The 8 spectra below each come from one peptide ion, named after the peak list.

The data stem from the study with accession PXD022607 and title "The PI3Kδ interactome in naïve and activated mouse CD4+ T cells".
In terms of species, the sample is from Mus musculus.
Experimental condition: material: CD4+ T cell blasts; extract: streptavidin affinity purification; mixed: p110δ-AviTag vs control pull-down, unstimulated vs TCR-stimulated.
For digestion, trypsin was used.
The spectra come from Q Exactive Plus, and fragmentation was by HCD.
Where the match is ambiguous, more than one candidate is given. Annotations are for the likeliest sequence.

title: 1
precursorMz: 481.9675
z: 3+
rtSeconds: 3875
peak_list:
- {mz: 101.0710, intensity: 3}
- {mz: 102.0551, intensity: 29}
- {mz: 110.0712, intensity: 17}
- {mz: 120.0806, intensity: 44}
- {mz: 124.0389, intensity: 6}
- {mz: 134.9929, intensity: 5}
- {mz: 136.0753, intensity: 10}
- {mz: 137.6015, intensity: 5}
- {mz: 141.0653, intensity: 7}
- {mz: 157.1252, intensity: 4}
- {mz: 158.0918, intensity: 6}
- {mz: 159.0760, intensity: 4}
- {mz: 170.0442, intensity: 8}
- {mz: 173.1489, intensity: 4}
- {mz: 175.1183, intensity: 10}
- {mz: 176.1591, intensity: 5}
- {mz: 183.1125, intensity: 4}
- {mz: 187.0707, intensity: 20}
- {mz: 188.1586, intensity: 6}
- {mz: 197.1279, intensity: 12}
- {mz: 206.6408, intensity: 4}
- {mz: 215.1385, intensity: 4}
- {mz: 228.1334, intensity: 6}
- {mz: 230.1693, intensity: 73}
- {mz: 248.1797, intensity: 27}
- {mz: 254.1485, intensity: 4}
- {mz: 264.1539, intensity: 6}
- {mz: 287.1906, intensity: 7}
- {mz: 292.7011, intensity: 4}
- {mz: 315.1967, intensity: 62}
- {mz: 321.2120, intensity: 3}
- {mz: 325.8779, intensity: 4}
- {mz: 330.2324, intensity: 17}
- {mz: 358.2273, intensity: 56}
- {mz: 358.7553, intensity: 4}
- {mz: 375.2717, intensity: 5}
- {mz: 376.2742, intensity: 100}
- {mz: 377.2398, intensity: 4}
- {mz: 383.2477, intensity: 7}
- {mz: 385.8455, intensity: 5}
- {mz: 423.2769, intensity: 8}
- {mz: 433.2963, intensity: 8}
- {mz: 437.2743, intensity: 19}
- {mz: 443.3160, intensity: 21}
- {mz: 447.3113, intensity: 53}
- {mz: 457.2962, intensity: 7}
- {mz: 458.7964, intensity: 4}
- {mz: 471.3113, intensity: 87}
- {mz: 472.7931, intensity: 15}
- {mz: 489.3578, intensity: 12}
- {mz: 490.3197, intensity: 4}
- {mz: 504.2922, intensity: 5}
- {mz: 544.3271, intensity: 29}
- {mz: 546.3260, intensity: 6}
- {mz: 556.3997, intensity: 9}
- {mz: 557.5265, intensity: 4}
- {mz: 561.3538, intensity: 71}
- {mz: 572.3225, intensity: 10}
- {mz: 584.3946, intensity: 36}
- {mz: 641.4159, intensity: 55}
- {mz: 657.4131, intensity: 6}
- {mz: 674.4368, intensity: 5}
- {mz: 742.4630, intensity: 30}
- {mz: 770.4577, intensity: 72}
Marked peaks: [(376.27, "y1 +K(tmt)"), (447.31, "y2 +A"), (561.35, "y3 +N"), (674.44, "y4 +I"), (287.19, "b1 +(tmt)-G"), (358.23, "b2 +A"), (471.31, "b3 +L"), (584.39, "b4 +L"), (641.42, "b5 +G"), (770.46, "b6 +E"), (544.33, "y3-NH3"), (657.41, "y4-NH3"), (330.23, "a2"), (443.32, "a3"), (556.40, "a4"), (742.46, "a6"), (159.08, "int(GE-CO)"), (187.07, "int(GE)"), (228.13, "int(IN)"), (102.06, "E immonium"), (230.17, "whole tag")]
Candidate: (tmt)-GALLGEINAK(tmt) - 0.99

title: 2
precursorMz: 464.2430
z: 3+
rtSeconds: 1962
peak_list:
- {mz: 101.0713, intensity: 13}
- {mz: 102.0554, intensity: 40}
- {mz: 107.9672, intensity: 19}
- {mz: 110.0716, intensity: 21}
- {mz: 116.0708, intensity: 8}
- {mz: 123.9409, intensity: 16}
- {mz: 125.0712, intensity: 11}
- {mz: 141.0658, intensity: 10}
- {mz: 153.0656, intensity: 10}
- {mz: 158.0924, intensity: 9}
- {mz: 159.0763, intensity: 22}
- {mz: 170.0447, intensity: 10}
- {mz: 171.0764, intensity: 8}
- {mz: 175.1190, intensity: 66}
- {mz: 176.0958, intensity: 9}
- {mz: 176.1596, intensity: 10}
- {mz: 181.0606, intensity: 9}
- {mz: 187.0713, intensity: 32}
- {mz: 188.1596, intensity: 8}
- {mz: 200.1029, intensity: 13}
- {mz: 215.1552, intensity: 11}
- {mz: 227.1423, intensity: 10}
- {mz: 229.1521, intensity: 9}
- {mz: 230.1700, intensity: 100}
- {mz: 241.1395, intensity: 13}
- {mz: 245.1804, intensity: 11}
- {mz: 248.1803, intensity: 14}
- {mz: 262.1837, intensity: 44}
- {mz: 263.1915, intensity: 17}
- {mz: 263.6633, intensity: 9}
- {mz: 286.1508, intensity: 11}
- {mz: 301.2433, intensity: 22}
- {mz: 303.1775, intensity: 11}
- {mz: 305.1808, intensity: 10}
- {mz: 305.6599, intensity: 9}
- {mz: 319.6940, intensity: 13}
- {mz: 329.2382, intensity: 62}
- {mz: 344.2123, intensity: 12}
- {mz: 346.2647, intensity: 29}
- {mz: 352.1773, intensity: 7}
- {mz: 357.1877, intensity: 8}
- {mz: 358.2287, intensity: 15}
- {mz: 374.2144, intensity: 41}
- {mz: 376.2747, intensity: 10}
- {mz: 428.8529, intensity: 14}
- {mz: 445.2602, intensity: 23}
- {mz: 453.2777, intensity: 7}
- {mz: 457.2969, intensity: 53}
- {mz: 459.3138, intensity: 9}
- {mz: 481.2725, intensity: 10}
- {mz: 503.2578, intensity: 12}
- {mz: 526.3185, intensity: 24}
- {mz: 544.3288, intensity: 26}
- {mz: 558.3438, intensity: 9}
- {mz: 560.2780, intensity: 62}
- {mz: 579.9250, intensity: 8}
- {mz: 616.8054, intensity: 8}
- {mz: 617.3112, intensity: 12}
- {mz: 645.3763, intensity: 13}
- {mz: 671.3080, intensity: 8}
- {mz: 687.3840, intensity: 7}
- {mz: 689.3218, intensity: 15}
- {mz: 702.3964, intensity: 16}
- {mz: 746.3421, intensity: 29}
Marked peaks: [(175.12, "y1 +R"), (303.18, "y2 +Q"), (374.21, "y3 +A"), (503.26, "y4 +E"), (560.28, "y5 +G"), (689.32, "y6 +E"), (746.34, "y7 +G"), (329.24, "b1 +(tmt)-V"), (457.30, "b2 +Q"), (544.33, "b3 +S"), (645.38, "b4 +T"), (702.40, "b5 +G"), (158.09, "y1-NH3"), (286.15, "y2-NH3"), (357.19, "y3-NH3"), (671.31, "y6-H2O"), (526.32, "b3-H2O"), (301.24, "a1"), (141.07, "int(TG-H2O)"), (159.08, "int(TG)"), (187.07, "int(GE)"), (200.10, "int(AQ)"), (101.07, "Q immonium"), (102.06, "E immonium"), (230.17, "whole tag")]
Candidate: (tmt)-VQSTGEGEAQR - 0.99

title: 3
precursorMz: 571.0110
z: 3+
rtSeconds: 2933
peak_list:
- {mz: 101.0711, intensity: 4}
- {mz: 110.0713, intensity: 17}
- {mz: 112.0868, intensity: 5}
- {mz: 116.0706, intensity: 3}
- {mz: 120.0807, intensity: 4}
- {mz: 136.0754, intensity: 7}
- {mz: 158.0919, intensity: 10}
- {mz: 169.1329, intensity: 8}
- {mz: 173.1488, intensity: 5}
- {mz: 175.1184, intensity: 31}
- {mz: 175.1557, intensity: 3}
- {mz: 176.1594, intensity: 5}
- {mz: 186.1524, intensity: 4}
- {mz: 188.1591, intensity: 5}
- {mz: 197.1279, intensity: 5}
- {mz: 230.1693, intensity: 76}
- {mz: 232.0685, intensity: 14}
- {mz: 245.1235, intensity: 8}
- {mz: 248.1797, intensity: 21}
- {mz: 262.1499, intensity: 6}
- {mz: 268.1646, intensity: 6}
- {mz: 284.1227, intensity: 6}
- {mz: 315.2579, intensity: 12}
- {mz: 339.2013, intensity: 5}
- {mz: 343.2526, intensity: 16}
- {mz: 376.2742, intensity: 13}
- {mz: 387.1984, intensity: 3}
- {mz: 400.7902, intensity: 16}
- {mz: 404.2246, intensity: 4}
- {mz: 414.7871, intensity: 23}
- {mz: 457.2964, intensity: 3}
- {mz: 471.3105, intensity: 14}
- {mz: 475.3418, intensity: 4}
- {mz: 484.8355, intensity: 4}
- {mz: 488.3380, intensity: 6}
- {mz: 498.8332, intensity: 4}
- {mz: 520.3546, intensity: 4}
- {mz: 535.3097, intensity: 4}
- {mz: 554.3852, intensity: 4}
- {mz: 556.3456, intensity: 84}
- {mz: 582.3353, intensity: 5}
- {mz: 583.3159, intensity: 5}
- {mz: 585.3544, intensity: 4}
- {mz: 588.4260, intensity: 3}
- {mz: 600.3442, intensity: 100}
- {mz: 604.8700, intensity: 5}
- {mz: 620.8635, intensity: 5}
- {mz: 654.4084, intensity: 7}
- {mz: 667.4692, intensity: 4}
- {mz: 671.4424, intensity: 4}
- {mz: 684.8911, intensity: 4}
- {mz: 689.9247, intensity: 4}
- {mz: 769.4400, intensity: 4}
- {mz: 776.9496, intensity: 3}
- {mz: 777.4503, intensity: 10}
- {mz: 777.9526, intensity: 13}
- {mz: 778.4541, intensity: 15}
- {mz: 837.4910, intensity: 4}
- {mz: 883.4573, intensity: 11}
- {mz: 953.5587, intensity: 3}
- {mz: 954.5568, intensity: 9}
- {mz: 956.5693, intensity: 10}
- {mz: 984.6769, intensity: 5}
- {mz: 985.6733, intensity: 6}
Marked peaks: [(175.12, "y1 +R"), (262.15, "y2 +S"), (404.22, "y4 +AA"), (600.34, "y6 +PV"), (883.46, "y9 +PAD"), (620.86, "y10²⁺ +K(tmt)"), (684.89, "y11²⁺ +Q"), (343.25, "b1 +(tmt)-L"), (471.31, "b2 +Q"), (414.79, "b3²⁺ +K(tmt)"), (498.83, "b5²⁺ +PA"), (556.35, "b6²⁺ +D"), (604.87, "b7²⁺ +P"), (654.41, "b8²⁺ +V"), (689.92, "b9²⁺ +A"), (158.09, "y1-NH3"), (245.12, "y2-NH3"), (387.20, "y4-NH3"), (582.34, "y6-H2O"), (583.32, "y6-NH3"), (315.26, "a1"), (169.13, "int(PV-CO)"), (197.13, "int(PV)"), (268.16, "int(PVA)"), (284.12, "int(PAD)"), (339.20, "int(PVAA)"), (101.07, "Q immonium"), (112.09, "R-NH3 immonium"), (230.17, "whole tag")]
Candidate: (tmt)-LQK(tmt)PADPVAASR - 0.99

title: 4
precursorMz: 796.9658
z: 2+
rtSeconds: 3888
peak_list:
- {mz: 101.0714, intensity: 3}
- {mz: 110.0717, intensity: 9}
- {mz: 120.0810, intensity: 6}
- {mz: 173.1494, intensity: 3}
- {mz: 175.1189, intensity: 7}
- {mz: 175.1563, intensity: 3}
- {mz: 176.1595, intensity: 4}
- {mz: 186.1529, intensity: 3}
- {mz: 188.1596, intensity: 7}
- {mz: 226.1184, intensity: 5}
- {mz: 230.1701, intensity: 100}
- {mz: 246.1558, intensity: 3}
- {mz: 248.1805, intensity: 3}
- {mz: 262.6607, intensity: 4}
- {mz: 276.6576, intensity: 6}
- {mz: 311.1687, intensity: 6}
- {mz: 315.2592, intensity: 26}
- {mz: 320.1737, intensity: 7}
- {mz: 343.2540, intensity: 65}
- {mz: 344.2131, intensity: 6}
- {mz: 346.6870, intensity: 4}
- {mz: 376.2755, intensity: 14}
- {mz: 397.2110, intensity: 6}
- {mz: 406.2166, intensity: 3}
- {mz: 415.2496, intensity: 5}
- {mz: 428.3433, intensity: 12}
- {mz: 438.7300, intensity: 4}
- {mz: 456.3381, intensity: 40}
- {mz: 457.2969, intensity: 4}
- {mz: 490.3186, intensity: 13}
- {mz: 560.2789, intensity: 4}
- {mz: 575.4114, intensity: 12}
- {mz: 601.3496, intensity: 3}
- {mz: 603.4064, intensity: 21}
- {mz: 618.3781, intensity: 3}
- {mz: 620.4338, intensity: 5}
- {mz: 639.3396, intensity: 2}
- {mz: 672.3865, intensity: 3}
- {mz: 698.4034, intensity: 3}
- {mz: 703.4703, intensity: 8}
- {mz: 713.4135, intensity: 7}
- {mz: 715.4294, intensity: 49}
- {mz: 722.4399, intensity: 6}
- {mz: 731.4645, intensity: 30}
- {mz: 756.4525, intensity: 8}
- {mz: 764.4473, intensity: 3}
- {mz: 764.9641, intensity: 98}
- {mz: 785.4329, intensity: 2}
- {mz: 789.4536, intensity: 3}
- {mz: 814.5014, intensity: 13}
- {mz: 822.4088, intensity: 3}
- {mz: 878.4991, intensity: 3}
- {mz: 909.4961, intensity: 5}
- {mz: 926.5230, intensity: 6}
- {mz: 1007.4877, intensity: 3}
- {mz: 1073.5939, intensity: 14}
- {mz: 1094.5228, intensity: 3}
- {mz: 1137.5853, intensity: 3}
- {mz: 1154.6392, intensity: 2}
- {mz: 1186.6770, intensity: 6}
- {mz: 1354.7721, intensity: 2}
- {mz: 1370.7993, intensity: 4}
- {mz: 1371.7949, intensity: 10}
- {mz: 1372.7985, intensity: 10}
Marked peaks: [(376.28, "y1 +K(tmt)"), (490.32, "y2 +N"), (618.38, "y3 +Q"), (715.43, "y4 +P"), (1137.59, "y7 +FQM(ox)"), (343.25, "b1 +(tmt)-L"), (456.34, "b2 +I"), (603.41, "b3 +F"), (731.46, "b4 +Q"), (878.50, "b5 +M(ox)"), (601.35, "y3-NH3"), (698.40, "y4-NH3"), (926.52, "y6-CH4SO"), (1073.59, "y7-CH4SO"), (1186.68, "y8-CH4SO"), (814.50, "b5-CH4SO"), (315.26, "a1"), (428.34, "a2"), (575.41, "a3"), (703.47, "a4"), (764.96, "precursor-CH4SO²⁺"), (226.12, "int(PQ)"), (101.07, "Q immonium"), (120.08, "F immonium"), (230.17, "whole tag")]
Candidate: (tmt)-LIFQM(ox)PQNK(tmt) - 0.99

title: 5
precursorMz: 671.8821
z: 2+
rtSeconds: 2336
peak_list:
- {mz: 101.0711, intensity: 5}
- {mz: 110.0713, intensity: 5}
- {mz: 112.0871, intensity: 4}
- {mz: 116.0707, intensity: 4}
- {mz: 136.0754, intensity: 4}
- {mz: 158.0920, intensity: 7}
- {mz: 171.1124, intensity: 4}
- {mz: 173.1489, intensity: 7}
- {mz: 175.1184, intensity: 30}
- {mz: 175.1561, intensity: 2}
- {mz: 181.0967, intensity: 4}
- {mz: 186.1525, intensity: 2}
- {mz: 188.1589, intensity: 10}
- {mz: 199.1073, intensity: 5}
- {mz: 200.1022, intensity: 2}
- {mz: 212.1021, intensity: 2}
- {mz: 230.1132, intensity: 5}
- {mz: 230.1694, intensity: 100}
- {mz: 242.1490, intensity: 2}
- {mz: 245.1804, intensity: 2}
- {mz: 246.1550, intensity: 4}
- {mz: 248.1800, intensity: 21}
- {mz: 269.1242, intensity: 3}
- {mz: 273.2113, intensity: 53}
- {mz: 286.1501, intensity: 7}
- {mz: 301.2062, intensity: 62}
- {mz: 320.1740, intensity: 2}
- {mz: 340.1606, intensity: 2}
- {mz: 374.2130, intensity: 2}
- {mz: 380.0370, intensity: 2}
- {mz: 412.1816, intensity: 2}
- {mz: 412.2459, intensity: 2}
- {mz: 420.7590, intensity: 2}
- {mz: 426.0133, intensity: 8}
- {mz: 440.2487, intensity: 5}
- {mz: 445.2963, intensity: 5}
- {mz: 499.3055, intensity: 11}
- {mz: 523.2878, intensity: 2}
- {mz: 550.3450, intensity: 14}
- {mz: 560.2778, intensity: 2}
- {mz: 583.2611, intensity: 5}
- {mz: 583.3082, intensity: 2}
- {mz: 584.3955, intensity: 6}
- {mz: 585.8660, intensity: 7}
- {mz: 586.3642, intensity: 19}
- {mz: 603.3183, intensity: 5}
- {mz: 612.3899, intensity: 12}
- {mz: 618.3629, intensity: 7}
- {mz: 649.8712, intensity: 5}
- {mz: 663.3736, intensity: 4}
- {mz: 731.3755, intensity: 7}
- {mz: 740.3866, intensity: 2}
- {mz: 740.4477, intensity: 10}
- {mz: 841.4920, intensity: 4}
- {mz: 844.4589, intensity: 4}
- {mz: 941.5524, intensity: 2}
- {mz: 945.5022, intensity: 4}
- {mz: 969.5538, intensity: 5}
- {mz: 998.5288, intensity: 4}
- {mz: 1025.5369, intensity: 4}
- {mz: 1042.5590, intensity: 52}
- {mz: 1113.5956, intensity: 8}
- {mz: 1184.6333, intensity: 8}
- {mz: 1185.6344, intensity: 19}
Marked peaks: [(175.12, "y1 +R"), (374.21, "y3 +AQ"), (603.32, "y5 +TQ"), (731.38, "y6 +Q"), (844.46, "y7 +I"), (945.50, "y8 +T"), (1042.56, "y9 +P"), (301.21, "b1 +(tmt)-A"), (499.31, "b3 +PT"), (612.39, "b4 +I"), (740.45, "b5 +Q"), (841.49, "b6 +T"), (969.55, "b7 +Q"), (158.09, "y1-NH3"), (286.15, "y2-NH3"), (1025.54, "y9-NH3"), (273.21, "a1"), (584.40, "a4"), (941.55, "a7"), (663.37, "precursor-NH3²⁺"), (171.11, "int(PT-CO)"), (181.10, "int(PT-H2O)"), (199.11, "int(PT)"), (200.10, "int(QA)"), (212.10, "int(QT-H2O)"), (230.11, "int(QT)"), (242.15, "int(IQ)"), (440.25, "int(PTIQ)"), (101.07, "Q immonium"), (112.09, "R-NH3 immonium"), (230.17, "whole tag")]
Candidate: (tmt)-APTIQTQAQR - 0.99

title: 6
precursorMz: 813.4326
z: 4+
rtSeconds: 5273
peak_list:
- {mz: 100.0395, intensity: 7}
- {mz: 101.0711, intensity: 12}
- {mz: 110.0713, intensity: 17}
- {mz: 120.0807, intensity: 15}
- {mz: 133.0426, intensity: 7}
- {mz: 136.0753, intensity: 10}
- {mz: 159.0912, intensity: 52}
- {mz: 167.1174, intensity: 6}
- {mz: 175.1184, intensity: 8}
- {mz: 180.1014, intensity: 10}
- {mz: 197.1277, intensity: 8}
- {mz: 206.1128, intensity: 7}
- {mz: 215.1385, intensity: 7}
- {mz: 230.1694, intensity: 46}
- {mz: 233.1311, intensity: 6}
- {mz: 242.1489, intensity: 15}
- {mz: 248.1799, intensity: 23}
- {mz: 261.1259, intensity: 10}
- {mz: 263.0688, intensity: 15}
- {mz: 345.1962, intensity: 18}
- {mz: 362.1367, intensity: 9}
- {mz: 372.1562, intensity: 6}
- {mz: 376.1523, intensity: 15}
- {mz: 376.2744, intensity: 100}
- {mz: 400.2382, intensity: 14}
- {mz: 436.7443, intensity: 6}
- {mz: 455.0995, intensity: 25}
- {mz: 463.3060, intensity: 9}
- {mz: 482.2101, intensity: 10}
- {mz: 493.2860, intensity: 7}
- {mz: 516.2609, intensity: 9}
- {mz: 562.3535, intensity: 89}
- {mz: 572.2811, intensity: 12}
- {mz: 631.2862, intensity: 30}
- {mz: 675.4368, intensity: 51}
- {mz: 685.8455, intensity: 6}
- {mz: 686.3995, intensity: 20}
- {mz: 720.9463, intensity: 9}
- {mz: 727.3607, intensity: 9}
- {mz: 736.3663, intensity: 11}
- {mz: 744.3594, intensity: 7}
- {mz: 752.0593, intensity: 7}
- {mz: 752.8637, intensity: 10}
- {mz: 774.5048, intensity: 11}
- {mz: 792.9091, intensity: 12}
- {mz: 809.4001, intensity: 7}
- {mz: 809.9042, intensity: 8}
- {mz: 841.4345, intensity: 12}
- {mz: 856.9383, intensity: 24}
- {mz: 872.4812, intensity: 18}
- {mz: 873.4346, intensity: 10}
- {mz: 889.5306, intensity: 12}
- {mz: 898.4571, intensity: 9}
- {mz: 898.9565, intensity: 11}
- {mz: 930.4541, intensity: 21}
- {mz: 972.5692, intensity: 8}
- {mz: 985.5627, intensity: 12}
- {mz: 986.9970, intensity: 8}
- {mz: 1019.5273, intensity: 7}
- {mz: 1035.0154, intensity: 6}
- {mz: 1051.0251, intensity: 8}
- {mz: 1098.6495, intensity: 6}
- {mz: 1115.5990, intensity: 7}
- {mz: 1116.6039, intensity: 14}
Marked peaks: [(376.27, "y1 +K(tmt)"), (562.35, "y2 +W"), (675.44, "y3 +L"), (774.50, "y4 +V"), (889.53, "y5 +D"), (516.26, "b3 +(tmt)-NGD"), (631.29, "b4 +D"), (572.28, "b8²⁺"), (752.86, "b11²⁺ +M(ox)LT"), (809.40, "b12²⁺ +L"), (873.43, "b13²⁺ +Q"), (197.13, "int(LT-H2O)"), (215.14, "int(LT)"), (233.13, "int(M(ox)L-CO)"), (242.15, "int(LQ)"), (261.13, "int(M(ox)L)"), (263.07, "int(DM(ox))"), (376.15, "int(DM(ox)L)"), (101.07, "Q immonium"), (159.09, "W immonium"), (230.17, "whole tag"), (809.90, "b12²⁺ M+1")]
Candidate: (tmt)-NGDDLRQDM(ox)LTLQMIQLMDVLWK(tmt) - 0.99

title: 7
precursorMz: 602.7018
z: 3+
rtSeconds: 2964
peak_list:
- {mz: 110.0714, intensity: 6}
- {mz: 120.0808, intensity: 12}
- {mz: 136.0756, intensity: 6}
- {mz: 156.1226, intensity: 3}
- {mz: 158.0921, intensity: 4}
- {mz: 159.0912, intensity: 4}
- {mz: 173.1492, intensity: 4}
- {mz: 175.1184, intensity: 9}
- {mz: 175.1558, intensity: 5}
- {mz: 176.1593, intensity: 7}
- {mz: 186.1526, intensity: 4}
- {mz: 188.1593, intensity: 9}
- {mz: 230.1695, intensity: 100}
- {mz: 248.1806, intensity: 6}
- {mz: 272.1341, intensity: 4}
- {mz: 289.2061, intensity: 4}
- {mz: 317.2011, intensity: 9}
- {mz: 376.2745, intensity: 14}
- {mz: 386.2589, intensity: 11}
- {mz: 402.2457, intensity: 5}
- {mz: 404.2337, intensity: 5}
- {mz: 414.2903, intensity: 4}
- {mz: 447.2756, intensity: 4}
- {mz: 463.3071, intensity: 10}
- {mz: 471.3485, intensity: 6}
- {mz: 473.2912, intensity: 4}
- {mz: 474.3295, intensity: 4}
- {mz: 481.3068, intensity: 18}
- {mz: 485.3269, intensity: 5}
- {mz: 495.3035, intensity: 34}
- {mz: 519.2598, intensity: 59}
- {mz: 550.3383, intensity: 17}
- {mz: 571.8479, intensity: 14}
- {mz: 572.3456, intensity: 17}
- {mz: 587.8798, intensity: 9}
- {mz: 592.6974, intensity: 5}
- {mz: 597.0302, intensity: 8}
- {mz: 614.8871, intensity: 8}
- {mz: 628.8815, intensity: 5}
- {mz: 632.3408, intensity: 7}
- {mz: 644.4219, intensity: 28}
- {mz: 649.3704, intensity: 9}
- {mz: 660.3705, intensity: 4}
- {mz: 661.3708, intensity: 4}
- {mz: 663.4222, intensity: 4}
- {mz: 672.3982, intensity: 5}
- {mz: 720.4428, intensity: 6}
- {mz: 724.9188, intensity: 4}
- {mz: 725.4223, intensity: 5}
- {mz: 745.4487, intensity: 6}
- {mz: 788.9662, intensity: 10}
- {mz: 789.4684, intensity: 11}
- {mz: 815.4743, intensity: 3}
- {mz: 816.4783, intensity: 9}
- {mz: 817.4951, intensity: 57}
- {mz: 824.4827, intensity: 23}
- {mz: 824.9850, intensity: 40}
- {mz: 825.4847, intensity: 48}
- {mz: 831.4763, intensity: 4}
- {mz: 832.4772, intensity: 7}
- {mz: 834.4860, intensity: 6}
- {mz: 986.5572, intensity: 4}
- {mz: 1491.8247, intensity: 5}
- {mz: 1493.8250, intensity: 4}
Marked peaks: [(376.27, "y1 +K(tmt)"), (463.31, "y2 +S"), (550.34, "y3 +S"), (663.42, "y4 +L"), (720.44, "y5 +G"), (817.50, "y6 +P"), (587.88, "y7²⁺ +K(tmt)"), (644.42, "y8²⁺ +I"), (745.45, "y10²⁺ +SD"), (317.20, "b1 +(tmt)-S"), (404.23, "b2 +S"), (519.26, "b3 +D"), (632.34, "b4 +I"), (495.30, "b5²⁺ +K(tmt)"), (572.35, "b7²⁺ +PG"), (628.88, "b8²⁺ +L"), (672.40, "b9²⁺ +S"), (289.21, "a1"), (597.03, "precursor-NH3³⁺"), (230.17, "whole tag")]
Candidate: (tmt)-SSDIK(tmt)PGLSSK(tmt) - 0.99

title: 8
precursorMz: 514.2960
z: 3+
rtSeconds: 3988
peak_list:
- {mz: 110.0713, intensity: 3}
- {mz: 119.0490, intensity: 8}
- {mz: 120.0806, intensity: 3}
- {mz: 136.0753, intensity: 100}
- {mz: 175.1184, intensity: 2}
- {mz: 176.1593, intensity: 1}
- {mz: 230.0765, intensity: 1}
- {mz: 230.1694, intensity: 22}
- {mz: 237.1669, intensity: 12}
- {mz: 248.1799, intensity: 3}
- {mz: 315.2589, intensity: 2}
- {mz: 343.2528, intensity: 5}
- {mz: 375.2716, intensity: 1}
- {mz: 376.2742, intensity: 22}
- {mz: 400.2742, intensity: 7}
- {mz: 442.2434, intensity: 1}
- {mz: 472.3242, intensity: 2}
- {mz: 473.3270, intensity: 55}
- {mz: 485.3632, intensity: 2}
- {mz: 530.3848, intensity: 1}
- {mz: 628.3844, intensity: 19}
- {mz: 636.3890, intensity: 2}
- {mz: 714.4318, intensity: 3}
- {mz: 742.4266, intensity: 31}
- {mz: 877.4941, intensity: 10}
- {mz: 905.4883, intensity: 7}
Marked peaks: [(376.27, "y1 +K(tmt)"), (473.33, "y2 +P"), (237.17, "y2²⁺"), (636.39, "y3 +Y"), (343.25, "b1 +(tmt)-L"), (400.27, "b2 +G"), (628.38, "b4 +LD"), (742.43, "b5 +N"), (905.49, "b6 +Y"), (315.26, "a1"), (485.36, "a3"), (714.43, "a5"), (877.49, "a6"), (230.08, "int(DN)"), (136.08, "Y immonium"), (230.17, "whole tag")]
Candidate: (tmt)-LGLDNYYPK(tmt) - 0.99